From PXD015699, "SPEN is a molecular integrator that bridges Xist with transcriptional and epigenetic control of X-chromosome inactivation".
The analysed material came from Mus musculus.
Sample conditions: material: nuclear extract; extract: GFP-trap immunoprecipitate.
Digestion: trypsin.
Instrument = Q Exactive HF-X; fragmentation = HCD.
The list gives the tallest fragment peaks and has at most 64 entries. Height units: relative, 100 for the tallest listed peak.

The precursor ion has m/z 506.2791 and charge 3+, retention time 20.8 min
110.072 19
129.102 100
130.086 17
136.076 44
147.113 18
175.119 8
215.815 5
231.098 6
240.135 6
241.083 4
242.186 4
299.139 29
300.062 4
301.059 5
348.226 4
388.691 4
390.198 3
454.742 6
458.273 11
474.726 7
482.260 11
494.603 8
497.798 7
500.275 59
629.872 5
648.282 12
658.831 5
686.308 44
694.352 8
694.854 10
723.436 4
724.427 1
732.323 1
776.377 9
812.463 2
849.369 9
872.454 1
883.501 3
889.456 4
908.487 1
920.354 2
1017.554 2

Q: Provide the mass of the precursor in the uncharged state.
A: Multiplying (m/z − 1.00728) by 3 gives a neutral mass of 1515.815 Da.

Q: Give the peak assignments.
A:
ion	m/z
y1+ +K	147.11
y3+ +NE	390.20
y5+ +EE	648.28
y6+ +K	776.38
y6++	388.69
y7+ +I	889.46
y8+ +K	1017.55
y10++ +KL	629.87
b4+	500.28
y1-H2O+	129.10
y1-NH3+	130.09
b2-H2O+	241.08
b4-H2O+	482.26
b6-H2O+	723.44
b6-NH3+	724.43
a2+	231.10

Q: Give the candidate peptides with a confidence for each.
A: EEKLKIKEENEK - 99%

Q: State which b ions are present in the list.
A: b4.

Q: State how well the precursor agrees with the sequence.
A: Theoretical m/z 506.2788; mass error +0.7 ppm.

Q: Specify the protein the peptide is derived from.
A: DNA topoisomerase 1 (Top1, Q04750), residues 324 to 335.